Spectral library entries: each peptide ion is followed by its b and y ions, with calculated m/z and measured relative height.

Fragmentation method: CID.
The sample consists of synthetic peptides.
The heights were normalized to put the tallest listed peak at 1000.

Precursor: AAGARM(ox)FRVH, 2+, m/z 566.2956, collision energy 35
976.515 <277> (b9); 932.488 <38> (y7); 877.446 <106> (b8); 861.451 <55> (y6); 721.345 <124> (b7); 705.350 <255> (y5); 574.277 <48> (b6); 530.777 <54> (y9++); 495.259 <230> (y8++); 488.761 <896> (b9++)
439.227 <1000> (b8++); 427.241 <311> (b5); 411.246 <63> (y3); 361.176 <19> (b7++); 271.140 <31> (b4); 255.145 <130> (y2); 214.124 <25> (b5++); 200.103 <58> (b3)

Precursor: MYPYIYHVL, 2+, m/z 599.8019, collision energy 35
1067.556 <21> (y8); 1067.502 <21> (b8); 968.433 <10> (b7); 904.493 <696> (y7); 831.375 <15> (b6); 807.440 <27> (y6); 668.311 <31> (b5); 644.377 <24> (y5); 555.227 <24> (b4); 534.282 <146> (y8++)
534.255 <146> (b8++); 531.293 <52> (y4); 484.720 <7> (b7++); 452.750 <1000> (y7++); 404.224 <2> (y6++); 392.164 <7> (b3); 368.229 <15> (y3); 295.111 <203> (b2); 266.150 <1> (y4++); 231.170 <7> (y2)

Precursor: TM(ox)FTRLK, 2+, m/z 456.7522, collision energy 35
811.449 <16> (y6); 766.392 <129> (b6); 664.414 <1000> (y5); 653.308 <58> (b5); 517.346 <225> (y4); 497.206 <8> (b4); 416.298 <157> (y3); 406.228 <215> (y6++); 396.159 <43> (b3); 383.699 <19> (b6++)
332.711 <110> (y5++); 327.157 <29> (b5++); 260.197 <33> (y2); 259.176 <1> (y4++); 249.090 <198> (b2); 147.113 <32> (y1)

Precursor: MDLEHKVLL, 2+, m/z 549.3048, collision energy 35
966.562 <68> (y8); 966.508 <68> (b8); 853.424 <179> (b7); 851.535 <44> (y7); 754.355 <50> (b6); 738.451 <61> (y6); 626.260 <48> (b5); 609.408 <155> (y5); 489.201 <50> (b4); 483.785 <1000> (y8++)
483.758 <1000> (b8++); 472.349 <57> (y4); 427.215 <63> (b7++); 426.271 <277> (y7++); 377.681 <3> (b6++); 369.729 <10> (y6++); 360.159 <42> (b3); 344.254 <5> (y3); 305.208 <16> (y5++); 247.075 <83> (b2)
245.186 <102> (y2)

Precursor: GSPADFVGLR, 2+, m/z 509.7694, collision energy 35
874.478 <27> (y8); 844.420 <10> (b9); 777.425 <13> (y7); 731.336 <6> (b8); 706.388 <35> (y6); 674.314 <27> (b7); 591.361 <26> (y5); 575.246 <12> (b6); 481.259 <4> (y9++); 444.293 <21> (y4)
437.743 <1000> (y8++); 428.178 <10> (b5); 389.216 <1> (y7++); 345.224 <42> (y3); 313.151 <12> (b4); 296.184 <1> (y5++); 288.203 <8> (y2); 242.114 <2> (b3); 175.119 <5> (y1); 145.061 <1> (b2)

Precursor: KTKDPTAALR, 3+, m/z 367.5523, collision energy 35
743.405 <77> (y7); 742.409 <6> (b7); 671.372 <10> (b6); 628.378 <200> (y6); 570.325 <9> (b5); 531.325 <70> (y5); 486.777 <1000> (y9++); 473.272 <190> (b4); 463.769 <48> (b9++); 436.253 <116> (y8++)
430.277 <922> (y4); 407.227 <40> (b8++); 372.206 <17> (y7++); 359.240 <517> (y3); 358.245 <117> (b3); 336.190 <329> (b6++); 314.692 <982> (y6++); 288.203 <135> (y2); 285.666 <34> (b5++); 266.166 <20> (y5++)
237.140 <131> (b4++); 230.150 <88> (b2); 215.642 <48> (y4++); 180.124 <20> (y3++); 175.119 <102> (y1)

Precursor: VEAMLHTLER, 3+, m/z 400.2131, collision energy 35
895.471 <1> (b8); 768.436 <6> (y6); 681.339 <1> (b6); 655.352 <12> (y5); 550.282 <425> (y9++); 544.280 <3> (b5); 518.293 <33> (y4); 512.760 <2> (b9++); 485.761 <1000> (y8++); 450.242 <66> (y7++)
448.239 <3> (b8++); 431.196 <4> (b4); 417.246 <11> (y3); 391.697 <8> (b7++); 384.722 <49> (y6++); 341.173 <28> (b6++); 328.180 <21> (y5++); 304.162 <6> (y2); 300.155 <16> (b3); 259.650 <2> (y4++)
229.118 <264> (b2); 209.126 <1> (y3++); 175.119 <8> (y1)

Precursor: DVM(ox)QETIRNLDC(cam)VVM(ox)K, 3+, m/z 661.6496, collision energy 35
1331.626 <3> (b11); 1263.655 <1> (y10); 1216.599 <10> (b10); 1150.571 <4> (y9); 1103.515 <32> (b9); 994.470 <113> (y8); 989.472 <31> (b8); 934.457 <34> (y15++); 918.918 <128> (b15++); 884.923 <679> (y14++)
880.427 <52> (y7); 845.400 <105> (b14++); 833.371 <80> (b7); 811.405 <486> (y13++); 795.866 <122> (b13++); 767.343 <359> (y6); 747.376 <203> (y12++); 746.332 <45> (b12++); 720.287 <58> (b6); 682.855 <194> (y11++)
666.317 <14> (b11++); 652.316 <1000> (y5); 632.331 <178> (y10++); 619.239 <117> (b5); 608.803 <341> (b10++); 575.789 <208> (y9++); 552.261 <177> (b9++); 497.738 <52> (y8++); 495.240 <82> (b8++); 492.285 <56> (y4)
490.197 <54> (b4); 440.717 <23> (y7++); 393.217 <51> (y3); 384.175 <29> (y6++); 362.138 <87> (b3); 326.661 <14> (y5++); 294.148 <51> (y2); 215.103 <34> (b2); 197.112 <5> (y3++)

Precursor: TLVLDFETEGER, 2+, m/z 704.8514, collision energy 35
1307.648 <2> (y11); 1234.584 <74> (b11); 1194.564 <525> (y10); 1105.541 <35> (b10); 1095.495 <1000> (y9); 1048.520 <120> (b9); 982.411 <972> (y8); 919.477 <88> (b8); 867.384 <538> (y7); 818.429 <162> (b7)
720.316 <347> (y6); 689.387 <125> (b6); 654.328 <20> (y11++); 597.786 <630> (y10++); 591.273 <394> (y5); 548.251 <30> (y9++); 542.318 <206> (b5); 490.226 <176> (y4); 434.196 <3> (y7++); 427.292 <159> (b4)
361.183 <241> (y3); 314.207 <399> (b3); 304.162 <43> (y2); 215.139 <165> (b2)

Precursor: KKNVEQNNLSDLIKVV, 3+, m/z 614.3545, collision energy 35
1496.807 <5> (b13); 1383.723 <4> (b12); 1270.639 <3> (b11); 1242.705 <1> (y11); 1155.612 <4> (b10); 1114.647 <12> (y10); 1068.580 <10> (b9); 1000.604 <23> (y9); 955.496 <21> (b8); 886.561 <130> (y8)
862.489 <459> (b15++); 856.981 <74> (y15++); 841.453 <42> (b7); 812.954 <1000> (b14++); 773.477 <520> (y7); 748.907 <876> (b13++); 735.912 <22> (y13++); 727.410 <54> (b6); 692.365 <204> (b12++); 686.445 <164> (y6)
686.378 <164> (y12++); 635.823 <179> (b11++); 599.351 <198> (b5); 578.309 <240> (b10++); 571.418 <174> (y5); 534.793 <322> (b9++); 478.251 <112> (b8++); 470.309 <93> (b4); 458.334 <66> (y4); 443.784 <28> (y8++)
421.230 <16> (b7++); 387.242 <19> (y7++); 371.240 <36> (b3); 364.208 <8> (b6++); 345.250 <109> (y3); 300.179 <7> (b5++); 286.213 <2> (y5++); 257.197 <14> (b2); 217.155 <82> (y2); 186.124 <7> (b3++)
173.128 <1> (y3++)

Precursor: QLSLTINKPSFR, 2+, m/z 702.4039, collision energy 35
1275.742 <11> (y11); 1229.689 <46> (b11); 1162.658 <368> (y10); 1082.620 <5> (b10); 1075.626 <140> (y9); 995.588 <4> (b9); 962.542 <513> (y8); 898.536 <81> (b8); 861.494 <375> (y7); 770.441 <41> (b7)
748.410 <655> (y6); 656.398 <85> (b6); 638.375 <284> (y11++); 634.367 <268> (y5); 615.348 <26> (b11++); 581.833 <617> (y10++); 543.314 <46> (b5); 538.317 <94> (y9++); 506.272 <1000> (y4); 498.298 <22> (b9++)
481.775 <97> (y8++); 442.266 <30> (b4); 431.251 <21> (y7++); 409.219 <46> (y3); 374.709 <12> (y6++); 329.182 <47> (b3); 322.187 <22> (y2); 242.150 <58> (b2)